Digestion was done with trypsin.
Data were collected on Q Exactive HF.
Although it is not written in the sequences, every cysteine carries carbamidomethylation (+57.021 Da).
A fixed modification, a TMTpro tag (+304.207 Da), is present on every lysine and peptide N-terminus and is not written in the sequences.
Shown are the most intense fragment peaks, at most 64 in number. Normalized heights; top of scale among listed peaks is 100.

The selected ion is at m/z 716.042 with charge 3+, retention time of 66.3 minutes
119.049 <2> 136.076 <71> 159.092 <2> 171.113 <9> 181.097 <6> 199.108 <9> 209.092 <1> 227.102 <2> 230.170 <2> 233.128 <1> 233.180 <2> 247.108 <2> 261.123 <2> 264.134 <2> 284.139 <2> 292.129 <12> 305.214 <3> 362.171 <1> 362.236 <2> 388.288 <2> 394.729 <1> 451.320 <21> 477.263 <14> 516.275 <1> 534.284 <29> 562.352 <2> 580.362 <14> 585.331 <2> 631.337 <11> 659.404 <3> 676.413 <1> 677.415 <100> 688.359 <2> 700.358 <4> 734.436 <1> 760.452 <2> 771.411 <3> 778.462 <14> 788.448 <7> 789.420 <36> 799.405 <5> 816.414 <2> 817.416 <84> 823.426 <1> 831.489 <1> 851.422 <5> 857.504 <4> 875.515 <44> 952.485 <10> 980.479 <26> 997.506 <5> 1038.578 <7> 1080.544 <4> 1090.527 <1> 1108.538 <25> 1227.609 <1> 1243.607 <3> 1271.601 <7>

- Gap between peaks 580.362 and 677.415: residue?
  It works out to 97.053, which fits proline (P) (residue mass 97.053).

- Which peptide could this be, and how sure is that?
  GDGPWYQYPTPEK
Match confidence: 0.99

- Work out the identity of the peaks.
  451.320 [y1], 580.362 [y2], 677.415 [y3], 778.462 [y4], 875.515 [y5], 1038.578 [y6], 362.236 [b1], 477.263 [b2], 534.284 [b3], 631.337 [b4], 817.416 [b5], 980.479 [b6], 1108.538 [b7], 1271.601 [b8], 562.352 [y2-H2O], 659.404 [y3-H2O], 760.452 [y4-H2O], 857.504 [y5-H2O], 516.275 [b3-H2O], 799.405 [b5-H2O], 1090.527 [b7-H2O], 789.420 [a5], 952.485 [a6], 1080.544 [a7], 1243.607 [a8], 171.113 [PT-CO internal], 181.097 [PT-H2O internal], 199.108 [PT internal], 209.092 [PE-H2O internal], 227.102 [PE internal], 233.128 [YP-CO internal], 261.123 [YP internal], 264.134 [YQ-CO internal], 284.139 [PW internal], 292.129 [YQ internal], 362.171 [YPT internal], 136.076 [Y immonium], 159.092 [W immonium], 305.214 [whole tag]